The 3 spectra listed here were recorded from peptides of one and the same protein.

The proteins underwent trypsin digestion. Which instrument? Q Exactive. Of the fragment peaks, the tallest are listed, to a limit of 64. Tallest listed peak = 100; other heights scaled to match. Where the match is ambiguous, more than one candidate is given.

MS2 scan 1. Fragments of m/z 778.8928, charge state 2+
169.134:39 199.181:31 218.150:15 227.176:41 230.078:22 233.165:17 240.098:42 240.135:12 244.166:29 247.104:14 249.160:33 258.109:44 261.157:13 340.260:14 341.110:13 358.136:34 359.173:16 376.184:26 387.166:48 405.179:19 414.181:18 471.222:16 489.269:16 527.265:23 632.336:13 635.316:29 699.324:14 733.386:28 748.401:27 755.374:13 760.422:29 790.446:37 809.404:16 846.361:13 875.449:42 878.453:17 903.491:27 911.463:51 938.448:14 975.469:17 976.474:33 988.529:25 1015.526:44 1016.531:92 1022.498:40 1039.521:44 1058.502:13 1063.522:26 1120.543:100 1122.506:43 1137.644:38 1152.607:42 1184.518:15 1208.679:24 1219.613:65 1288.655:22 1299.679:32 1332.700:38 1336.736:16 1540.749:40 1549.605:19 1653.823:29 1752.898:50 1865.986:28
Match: EQFIQYINNYPK (confidence 99%)
Annotation:
| m/z | ion |
|---|---|
| 240.098 | b2-H2O |
| 244.166 | y2 |
| 258.109 | b2 |
| 387.166 | b3-H2O |
| 405.179 | b3 |
| 635.316 | y5 |
| 748.401 | y6 |
| 911.463 | y7 |
| 1022.498 | y8-NH3 |
| 1039.521 | y8 |
| 1152.607 | y9 |
| 1299.679 | y10 |
Likely co-fragmented peptide: VGTVVC[Carbamidomethyl]VGGGIGAAPLHPIAQAYK (3+, m/z 779.09): y7 790.446, y10 1137.644, y11 1208.679, y13 1336.736

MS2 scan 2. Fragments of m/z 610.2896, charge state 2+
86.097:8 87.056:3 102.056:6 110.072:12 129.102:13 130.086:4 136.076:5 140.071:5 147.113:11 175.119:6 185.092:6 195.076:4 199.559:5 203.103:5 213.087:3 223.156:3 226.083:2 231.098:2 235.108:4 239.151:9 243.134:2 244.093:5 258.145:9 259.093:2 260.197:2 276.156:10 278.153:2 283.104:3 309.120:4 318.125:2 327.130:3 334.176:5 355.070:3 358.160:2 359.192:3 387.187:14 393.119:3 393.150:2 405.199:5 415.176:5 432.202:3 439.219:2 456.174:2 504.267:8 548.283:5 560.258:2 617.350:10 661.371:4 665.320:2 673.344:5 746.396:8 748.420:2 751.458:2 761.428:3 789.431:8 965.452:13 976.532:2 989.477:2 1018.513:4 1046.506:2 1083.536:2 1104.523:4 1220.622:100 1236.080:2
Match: ETNEELVEEK (confidence 99%)
Annotation:
| m/z | ion |
|---|---|
| 86.097 | L/I immonium |
| 87.056 | N immonium |
| 102.056 | a1 |
| 129.102 | y1-H2O |
| 130.086 | y1-NH3 |
| 147.113 | y1 |
| 203.103 | a2 |
| 213.087 | b2-H2O |
| 231.098 | b2 |
| 258.145 | y2-H2O |
| 276.156 | y2 |
| 327.130 | b3-H2O |
| 358.160 | int. VEE |
| 387.187 | y3-H2O |
| 405.199 | y3 |
| 456.174 | b4-H2O |
| 504.267 | y4 |
| 617.350 | y5 |
| 746.396 | y6 |
| 989.477 | y8 |

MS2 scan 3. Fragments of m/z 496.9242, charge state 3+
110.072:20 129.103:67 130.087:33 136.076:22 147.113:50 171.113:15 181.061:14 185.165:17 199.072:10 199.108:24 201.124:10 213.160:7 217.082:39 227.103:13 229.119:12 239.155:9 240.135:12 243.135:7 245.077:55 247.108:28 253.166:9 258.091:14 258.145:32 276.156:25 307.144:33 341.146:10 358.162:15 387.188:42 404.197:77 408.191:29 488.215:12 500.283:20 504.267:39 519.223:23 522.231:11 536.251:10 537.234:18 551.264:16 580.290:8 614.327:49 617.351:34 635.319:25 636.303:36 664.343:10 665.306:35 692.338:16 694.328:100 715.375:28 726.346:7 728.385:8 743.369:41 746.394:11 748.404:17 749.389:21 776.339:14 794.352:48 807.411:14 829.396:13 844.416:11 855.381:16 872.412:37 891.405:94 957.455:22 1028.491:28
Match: LRETNEELVEEK (confidence 99%)
Annotation:
| m/z | ion |
|---|---|
| 129.103 | y1-H2O |
| 130.087 | y1-NH3 |
| 147.113 | y1 |
| 253.166 | b2-NH3 |
| 258.145 | y2-H2O |
| 276.156 | y2 |
| 358.162 | int. VEE |
| 387.188 | y3-H2O |
| 500.283 | b4 |
| 504.267 | y4 |
| 614.327 | b5 |
| 617.351 | y5 |
| 715.375 | a6 |
| 726.346 | b6-NH3 |
| 728.385 | y6-H2O |
| 743.369 | b6 |
| 746.394 | y6 |
| 844.416 | a7 |
| 855.381 | b7-NH3 |
| 872.412 | b7 |
Likely co-fragmented peptide: RYSDGLHQAIEAK (3+, m/z 496.59): b4 522.231, b6 692.338, b7 829.396, b8 957.455, b9 1028.491

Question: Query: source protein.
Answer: Cyclic nucleotide-binding domain protein (FUT82_06200, A0A0B7GQQ2, Treponema phagedenis).

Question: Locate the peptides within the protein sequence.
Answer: EQFIQYINNYPK (117-128), LRETNEELVEEK (145-156), ETNEELVEEK (147-156).

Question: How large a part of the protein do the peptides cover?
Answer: They cover 13% of the protein, 24 of its 191 residues.